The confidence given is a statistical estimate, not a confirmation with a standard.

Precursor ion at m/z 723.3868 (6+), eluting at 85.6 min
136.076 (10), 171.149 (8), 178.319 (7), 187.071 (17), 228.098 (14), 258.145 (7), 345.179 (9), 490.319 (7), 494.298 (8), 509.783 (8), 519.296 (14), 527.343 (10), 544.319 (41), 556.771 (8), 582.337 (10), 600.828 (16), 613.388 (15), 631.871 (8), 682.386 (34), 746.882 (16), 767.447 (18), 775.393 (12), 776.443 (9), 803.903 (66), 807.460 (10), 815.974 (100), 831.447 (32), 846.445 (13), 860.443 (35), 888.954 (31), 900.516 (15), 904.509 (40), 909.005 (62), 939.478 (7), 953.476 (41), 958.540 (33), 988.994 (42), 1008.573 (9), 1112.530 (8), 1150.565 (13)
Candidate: [TMT6plex]-ILTVEDHYYEGGIGEAVSSAVVGEPGITVTHLAVN[Deamidated]RVPR [moderate, 80%] or another sequence or form [very low, 20%]
Matched peaks: 527.34 = y4 | 582.34 = y10^2 | 631.87 = y11^2 | 767.45 = y14^2 | 815.97 = y15^2 | 544.32 = y15^3 | 909.01 = y17^2 | 958.54 = y18^2 | 519.30 = b7^2 | 600.83 = b8^2 | 746.88 = b10^2 | 775.39 = b11^2 | 803.90 = b12^2 | 860.44 = b13^2 | 888.95 = b14^2 | 953.48 = b15^2 | 988.99 = b16^2 | 807.46 = y15-NH3^2 | 187.07 = internal EG | 258.15 = internal AVS | 345.18 = internal AVSS | 136.08 = imm(Y)

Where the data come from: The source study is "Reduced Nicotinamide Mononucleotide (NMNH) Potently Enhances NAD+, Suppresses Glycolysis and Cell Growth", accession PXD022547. The sample is from Homo sapiens. Recorded for this sample: material: cultured cells. Proteins were subjected to digestion with trypsin. Which instrument and fragmentation? Orbitrap Fusion Lumos and HCD.